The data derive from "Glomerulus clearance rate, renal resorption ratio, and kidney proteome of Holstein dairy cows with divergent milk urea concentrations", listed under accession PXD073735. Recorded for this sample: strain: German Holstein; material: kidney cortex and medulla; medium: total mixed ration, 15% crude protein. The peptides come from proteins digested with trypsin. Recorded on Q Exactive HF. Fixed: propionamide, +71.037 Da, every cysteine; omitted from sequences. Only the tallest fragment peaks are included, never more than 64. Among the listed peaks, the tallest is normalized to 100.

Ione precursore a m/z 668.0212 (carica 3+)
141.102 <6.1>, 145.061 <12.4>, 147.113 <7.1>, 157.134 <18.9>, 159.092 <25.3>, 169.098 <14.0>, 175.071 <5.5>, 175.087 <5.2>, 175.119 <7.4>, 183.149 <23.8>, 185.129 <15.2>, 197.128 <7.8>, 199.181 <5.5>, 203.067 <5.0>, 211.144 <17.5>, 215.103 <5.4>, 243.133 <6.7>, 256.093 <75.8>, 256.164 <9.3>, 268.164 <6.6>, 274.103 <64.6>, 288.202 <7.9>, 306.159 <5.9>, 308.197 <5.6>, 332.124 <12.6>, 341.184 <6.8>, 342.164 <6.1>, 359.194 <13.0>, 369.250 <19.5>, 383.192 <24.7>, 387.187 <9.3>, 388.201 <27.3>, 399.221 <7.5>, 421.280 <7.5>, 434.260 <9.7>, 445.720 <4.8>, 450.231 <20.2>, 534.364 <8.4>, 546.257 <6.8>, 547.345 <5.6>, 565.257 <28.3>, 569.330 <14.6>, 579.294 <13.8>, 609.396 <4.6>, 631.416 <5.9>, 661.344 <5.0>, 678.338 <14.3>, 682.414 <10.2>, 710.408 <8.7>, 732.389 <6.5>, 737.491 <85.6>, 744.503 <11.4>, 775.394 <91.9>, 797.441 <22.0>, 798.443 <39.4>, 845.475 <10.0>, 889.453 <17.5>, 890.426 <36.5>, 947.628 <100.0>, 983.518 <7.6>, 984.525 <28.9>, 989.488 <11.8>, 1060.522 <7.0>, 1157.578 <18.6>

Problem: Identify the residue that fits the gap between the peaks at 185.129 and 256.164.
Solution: Taking the difference yields 71.035, in agreement with alanine (A), residue mass 71.037.

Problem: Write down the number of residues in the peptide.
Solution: It contains 19 residues.

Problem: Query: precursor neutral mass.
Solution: 2001.042 Da = 3 × (m/z − 1.00728).

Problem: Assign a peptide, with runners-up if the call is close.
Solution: AIAE(+14.02)LGIYPAVDPLDSTSR
Confidence in the match: fairly high
Not ruled out: n/a

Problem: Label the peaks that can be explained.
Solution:
775.394 y7+
890.426 y8+
565.257 y5+
388.201 y7++
383.192 internal-PAVD
450.231 y4+
157.134 a2+
1157.578 y11+
185.129 b2+
569.330 b6+
678.338 y6+
579.294 y11++
989.488 y9+
682.414 b7+
845.475 b8+
256.164 b3+
399.221 b4+
175.119 y1+
1060.522 y10+
268.164 internal-PAV

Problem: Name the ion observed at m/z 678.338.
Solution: The ion y6+ gives the peak at m/z 678.338; it corresponds to the last 6 residues (LDSTSR), charge 1+.

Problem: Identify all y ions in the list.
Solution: y1, y4, y5, y6, y7, y8, y9, y10 and y11.

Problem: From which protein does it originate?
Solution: ATP synthase F(1) complex catalytic subunit beta, mitochondrial (ATP5F1B, P00829), residues 388 to 406 (shared; other genes: 1).